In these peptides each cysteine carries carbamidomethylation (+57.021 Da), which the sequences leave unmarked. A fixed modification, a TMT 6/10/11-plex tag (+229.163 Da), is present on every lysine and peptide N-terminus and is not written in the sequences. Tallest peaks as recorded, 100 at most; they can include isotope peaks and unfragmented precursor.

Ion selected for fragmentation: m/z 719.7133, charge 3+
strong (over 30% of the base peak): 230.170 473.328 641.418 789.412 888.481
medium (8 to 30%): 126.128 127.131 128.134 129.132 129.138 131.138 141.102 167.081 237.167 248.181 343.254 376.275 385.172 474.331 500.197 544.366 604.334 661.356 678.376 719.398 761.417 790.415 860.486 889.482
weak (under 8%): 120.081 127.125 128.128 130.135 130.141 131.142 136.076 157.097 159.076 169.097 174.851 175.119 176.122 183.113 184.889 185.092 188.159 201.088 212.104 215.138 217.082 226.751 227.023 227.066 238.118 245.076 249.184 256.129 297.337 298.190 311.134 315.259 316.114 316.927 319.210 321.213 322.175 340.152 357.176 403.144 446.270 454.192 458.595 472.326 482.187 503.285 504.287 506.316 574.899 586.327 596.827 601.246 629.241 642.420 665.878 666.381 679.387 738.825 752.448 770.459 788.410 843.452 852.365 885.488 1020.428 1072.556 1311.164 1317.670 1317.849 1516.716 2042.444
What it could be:
1. ICTGQVPSAEDEPAPK	0.99
Modifications: only the fixed ones
Precursor mass error: -0.4 ppm
From protein: Death-inducer obliterator 1 (DIDO1, Q9BTC0)
Residues whose order the peaks leave open: P7-S8, A9-E10
Explained peaks:
- 126.128: reporter ion
- 127.125: reporter ion
- 127.131: reporter ion
- 128.128: reporter ion
- 128.134: reporter ion
- 129.132: reporter ion
- 129.138: reporter ion
- 130.135: reporter ion
- 130.141: reporter ion
- 131.138: reporter ion
- 131.142: reporter ion
- 141.102: int PA-CO
- 157.097: int PS-CO
- 159.076: int TG
- 167.081: int PS-H2O
- 169.097: int PA
- 185.092: int PS
- 201.088: int AE
- 217.082: int ED-CO
- 227.066: int ED-H2O
- 230.170: tag ion
- 237.167: y2(2+)
- 238.118: int PSA-H2O
- 245.076: int ED
- 256.129: int PSA
- 315.259: a1
- 316.114: int AED
- 321.213: y4(2+)
- 343.254: b1
- 376.275: y1
- 385.172: int PSAE
- 403.144: int SAED
- 473.328: y2
- 474.331: y2 M+1
- 500.197: int PSAED
- 503.285: b2
- 504.287: b2 M+1
- 544.366: y3
- 586.327: b3-H2O
- 604.334: b3
- 629.241: int PSAEDE
- 641.418: y4
- 642.420: y4 M+1
- 661.356: b4
- 752.448: y5-H2O
- 761.417: a5
- 770.459: y5
- 789.412: b5
- 790.415: b5 M+1
- 860.486: a6
- 885.488: y6
- 888.481: b6
- 889.482: b6 M+1
- 1072.556: b8
- 1516.716: b12

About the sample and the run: The specimen is from Homo sapiens. Sample details: material: lung tissue; clinical group: never-smoker lung adenocarcinoma without EGFR or ALK alteration; extract: tryptic peptides, high-pH reversed-phase fraction, global proteome; fraction: 7. Protein digestion was performed with trypsin. The instrument was Q Exactive, and the fragmentation method was HCD.